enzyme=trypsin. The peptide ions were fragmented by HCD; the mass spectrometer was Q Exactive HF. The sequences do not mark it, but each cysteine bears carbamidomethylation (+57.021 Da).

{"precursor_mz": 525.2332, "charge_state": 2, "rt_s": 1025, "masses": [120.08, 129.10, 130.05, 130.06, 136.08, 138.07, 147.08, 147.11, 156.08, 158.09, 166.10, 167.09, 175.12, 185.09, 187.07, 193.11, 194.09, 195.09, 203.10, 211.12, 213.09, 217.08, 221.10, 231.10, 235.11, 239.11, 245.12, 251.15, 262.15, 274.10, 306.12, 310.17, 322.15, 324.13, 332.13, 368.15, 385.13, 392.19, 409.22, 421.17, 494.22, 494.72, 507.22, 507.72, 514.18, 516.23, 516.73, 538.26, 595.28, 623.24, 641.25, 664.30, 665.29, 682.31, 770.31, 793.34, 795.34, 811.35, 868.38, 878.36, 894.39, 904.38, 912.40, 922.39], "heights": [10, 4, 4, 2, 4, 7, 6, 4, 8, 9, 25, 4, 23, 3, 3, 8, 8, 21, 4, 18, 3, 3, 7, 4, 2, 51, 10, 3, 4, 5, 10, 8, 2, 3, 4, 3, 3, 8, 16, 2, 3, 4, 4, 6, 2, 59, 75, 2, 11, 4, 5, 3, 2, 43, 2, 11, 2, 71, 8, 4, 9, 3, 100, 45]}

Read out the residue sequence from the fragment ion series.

The neutral mass of the precursor (m/z 525.2332, 2+) is 1048.452 Da.

y fragments, read from the C-terminus, starting with one water and one proton (19.018):
y1 175.12: +156.10 = R
y2 262.15: +87.03 = S
y3 409.22: +147.07 = F
y4 538.26: +129.04 = E
y5 595.28: +57.02 = G
y6 682.31: +87.03 = S
y7 811.35: +129.04 = E
y8 912.40: +101.05 = T
End of the y ladder to MH+: 137.06 = H

b series | from N-terminus | start H+ (1.007):
b2 239.11: +238.10 = a gap, perhaps H + T
b3 368.15: +129.04 = E
b ion 641.25: +273.10 = a gap, perhaps C(+57.02) + L/I, or S + W
MH+ less water exceeds the last b ion by 390.20, corresponding to an unresolved gap

HTESGEFSR is the matched peptide, and its calculated mass is 1048.457 Da.

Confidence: 99%
Peak annotations: 120.08 F immonium, 158.09 y1-NH3, 175.12 y1, 187.07 internal GE, 203.10 internal TE-CO, 211.12 a2, 213.09 internal TE-H2O, 217.08 internal ES, 221.10 b2-H2O, 231.10 internal TE, 235.11 internal FS, 239.11 b2, 245.12 y2-NH3, 262.15 y2, 274.10 internal ESG, 368.15 b3, 392.19 y3-NH3, 409.22 y3, 421.17 internal SGEF, 516.23 p-H2O++, 516.73 p-H2O++ isotope, 538.26 y4, 595.28 y5, 623.24 b6-H2O, 641.25 b6, 664.30 y6-H2O, 682.31 y6, 770.31 b7-H2O, 793.34 y7-H2O, 811.35 y7, 894.39 y8-H2O, 912.40 y8